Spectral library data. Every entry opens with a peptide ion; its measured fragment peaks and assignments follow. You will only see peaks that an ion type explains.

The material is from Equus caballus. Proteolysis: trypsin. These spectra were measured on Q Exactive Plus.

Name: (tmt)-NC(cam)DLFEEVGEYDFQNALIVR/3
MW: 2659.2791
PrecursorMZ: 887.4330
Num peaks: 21
101.071 102 imm(Q)
102.055 312 imm(E)
120.081 999 imm(F)
133.043 99 imm(C(cam))
136.075 597 imm(Y)
158.092 99 y1-17
175.118 410 y1
230.170 651 tag ion
274.187 173 y2
344.212 101 b1
387.270 164 y3
571.391 119 y5
619.268 482 b3
685.432 179 y6
732.357 556 b4
813.479 145 y7
879.414 263 b5
960.548 206 y8
1008.449 279 b6
1075.576 207 y9
1137.494 292 b7
Confidence: 0.99